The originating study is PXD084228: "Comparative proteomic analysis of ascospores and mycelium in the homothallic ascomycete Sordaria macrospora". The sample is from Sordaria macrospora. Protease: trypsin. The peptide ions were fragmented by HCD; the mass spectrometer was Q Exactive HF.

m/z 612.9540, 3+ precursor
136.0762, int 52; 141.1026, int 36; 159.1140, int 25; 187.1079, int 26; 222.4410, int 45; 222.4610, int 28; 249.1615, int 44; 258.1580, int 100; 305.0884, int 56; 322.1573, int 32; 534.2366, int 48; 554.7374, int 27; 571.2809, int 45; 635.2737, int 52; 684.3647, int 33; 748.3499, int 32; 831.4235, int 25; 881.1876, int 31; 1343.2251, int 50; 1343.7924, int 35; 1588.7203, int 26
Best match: VSVDDPAGNSFITPDM[+15.9949]R
Certainty: strong
Modifications: oxidation on M16; Elemental formula: C77H121N21O29S; Precursor mass error: +2.3 ppm; Share of listed intensity explained: 43%; Bond coverage: 4 of 16; Organism: Sordaria macrospora; Precursor neutral mass: 1835.840 Da; Residues the ladder does not order: V1-S2, V3-I12, P14-D15, M16-R17
Peak labels: 258.1580 [y2-CH4SO] | 635.2737 [y5] | 534.2366 [y4] | 571.2809 [y5-CH4SO] | 684.3647 [y6-CH4SO] | 322.1573 [y2] | 187.1079 [b2] | 159.1140 [a2]